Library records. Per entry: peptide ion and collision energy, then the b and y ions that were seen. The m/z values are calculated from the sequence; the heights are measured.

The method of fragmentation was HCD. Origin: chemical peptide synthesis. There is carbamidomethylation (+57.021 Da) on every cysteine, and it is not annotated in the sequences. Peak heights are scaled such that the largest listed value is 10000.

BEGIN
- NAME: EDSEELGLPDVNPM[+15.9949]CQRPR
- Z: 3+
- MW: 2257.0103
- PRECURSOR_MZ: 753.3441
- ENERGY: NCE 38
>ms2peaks
175.119 (3940) y1 | 245.077 (4546) b2
272.172 (6362) y2 | 332.109 (2424) b3
428.273 (606) y3 | 461.151 (1212) b4
480.729 (2122) y7 2+ | 587.284 (8184) y9 2+
590.194 (606) b5 | 644.798 (606) y10 2+
693.324 (10000) y11 2+ | 716.362 (606) y5
749.866 (1515) y12 2+ | 778.377 (10000) y13 2+
834.919 (3030) y14 2+ | 899.440 (2122) y15 2+
960.450 (606) y7
END

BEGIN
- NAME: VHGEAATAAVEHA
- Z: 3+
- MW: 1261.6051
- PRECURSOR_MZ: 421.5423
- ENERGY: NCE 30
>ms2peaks
227.114 (10000) y2 | 228.116 (1100) y4 2+
237.135 (4600) b2 | 263.635 (400) y5 2+
283.140 (500) b6 2+ | 294.156 (700) b3
299.153 (400) y6 2+ | 333.664 (500) b7 2+
356.156 (5000) y3 | 420.714 (300) y9 2+
423.199 (1700) b4 | 455.225 (6201) y4
494.236 (5000) b5 | 526.262 (9502) y5
565.273 (6201) b6 | 597.299 (3899) y6
666.321 (1600) b7 | 698.347 (800) y7
737.358 (1100) b8 | 808.395 (400) b9
END

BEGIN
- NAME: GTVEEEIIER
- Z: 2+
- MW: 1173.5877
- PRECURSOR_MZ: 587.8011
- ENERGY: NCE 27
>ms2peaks
159.076 (1400) b2 | 175.119 (1200) y1
258.145 (500) b3 | 304.162 (2000) y2
387.187 (1000) b4 | 394.711 (100) y6 2+
417.246 (3301) y3 | 459.232 (200) y7 2+
508.767 (1801) y8 2+ | 516.230 (400) b5
530.330 (2900) y4 | 559.290 (100) y9 2+
645.273 (400) b6 | 659.372 (4399) y5
758.357 (400) b7 | 788.415 (8398) y6
917.457 (10000) y7 | 1016.526 (2300) y8
END

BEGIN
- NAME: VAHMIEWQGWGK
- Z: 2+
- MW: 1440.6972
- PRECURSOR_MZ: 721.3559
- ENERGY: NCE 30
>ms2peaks
147.113 (800) y1 | 171.113 (300) b2
204.134 (2800) y2 | 308.172 (7998) b3
390.214 (1100) y3 | 439.212 (2600) b4
447.235 (3401) y4 | 552.296 (1400) b5
575.294 (1100) y5 | 636.303 (10000) y10 2+
671.822 (1700) y11 2+ | 681.339 (1500) b6
761.373 (2200) y6 | 867.418 (700) b7
890.416 (3201) y7 | 995.477 (600) b8
1003.500 (5498) y8 | 1052.498 (1200) b9
1134.540 (6099) y9 | 1238.578 (300) b10
1271.599 (500) y10 | 1295.599 (100) b11
END

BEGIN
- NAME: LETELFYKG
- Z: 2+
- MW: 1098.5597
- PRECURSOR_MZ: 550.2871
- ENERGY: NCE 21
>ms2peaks
204.134 (897) y2 | 243.134 (5771) b2
344.182 (513) b3 | 367.198 (769) y3
429.224 (513) y7 2+ | 473.224 (513) b4
512.771 (513) b8 2+ | 514.266 (1154) y4
586.308 (513) b5 | 627.350 (1154) y5
733.377 (513) b6 | 756.393 (897) y6
857.440 (10000) y7 | 896.440 (897) b7
986.483 (1410) y8
END